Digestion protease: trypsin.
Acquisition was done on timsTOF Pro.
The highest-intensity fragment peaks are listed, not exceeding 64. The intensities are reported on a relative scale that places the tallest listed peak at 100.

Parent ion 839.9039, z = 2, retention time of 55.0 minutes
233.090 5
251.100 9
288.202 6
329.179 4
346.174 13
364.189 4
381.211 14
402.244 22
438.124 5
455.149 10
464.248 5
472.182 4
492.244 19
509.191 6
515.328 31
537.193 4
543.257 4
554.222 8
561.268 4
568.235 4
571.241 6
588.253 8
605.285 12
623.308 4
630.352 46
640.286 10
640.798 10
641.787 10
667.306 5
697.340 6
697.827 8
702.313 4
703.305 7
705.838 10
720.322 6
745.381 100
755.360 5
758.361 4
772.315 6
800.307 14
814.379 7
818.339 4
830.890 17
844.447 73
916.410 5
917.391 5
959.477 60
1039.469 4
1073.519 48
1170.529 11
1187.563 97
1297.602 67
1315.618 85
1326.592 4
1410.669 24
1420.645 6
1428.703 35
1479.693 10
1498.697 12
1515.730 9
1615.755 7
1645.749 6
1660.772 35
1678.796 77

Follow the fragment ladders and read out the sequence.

Precursor m/z 839.9039 at 2+ works out to 1677.793 Da neutral mass.

y ladder from the C-terminus, baseline water + proton = 19.018:
y2 288.202: +269.184 = possibly L/I + R
y3 402.244: +114.042 = N
y4 515.328: +113.084 = L/I
y5 630.352: +115.024 = D
y6 745.381: +115.029 = D
y7 844.447: +99.066 = V
y8 959.477: +115.030 = D
y9 1073.519: +114.042 = N
y10 1187.563: +114.044 = N
y11 1315.618: +128.055 = Q
y12 1428.703: +113.085 = L/I
y13 1515.730: +87.027 = S
Gap from the last y ion to MH+: 163.07 = Y

b ladder (N-terminus first), start = proton (1.007):
b2 251.100: +250.093 = possibly S + Y
b3 364.189: +113.089 = L/I
b4 492.244: +128.055 = Q
b6 720.322: +228.078 = possibly M + P, or N + N

From these steps alone: YSLQNNDVDDLN{269.184}. Read L as L or I.

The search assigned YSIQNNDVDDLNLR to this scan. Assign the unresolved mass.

The gap of 269.184 is LR, calculated 269.185.
Whole peptide: calculated 1677.796 Da, measured 1677.793.

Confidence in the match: high, 99%
Labelled peaks: 745.381 = y6, 1187.563 = y10, 1315.618 = y11, 1678.796 = precursor, 844.447 = y7, 1297.602 = y11-H2O, 959.477 = y8, 1073.519 = y9, 630.352 = y5, 1428.703 = y12, 515.328 = y4, 402.244 = y3, 492.244 = b4, 830.890 = precursor-H2O^2, 346.174 = b3-H2O, 1498.697 = y13-NH3, 1170.529 = y10-NH3, 251.100 = b2, 1515.730 = y13, 703.305 = b6-NH3, 288.202 = y2, 720.322 = b6, 917.391 = b8-NH3, 916.410 = b8-H2O, 464.248 = a4, 233.090 = b2-H2O, 329.179 = SIQ internal, 758.361 = y13^2, 364.189 = b3, 702.313 = b6-H2O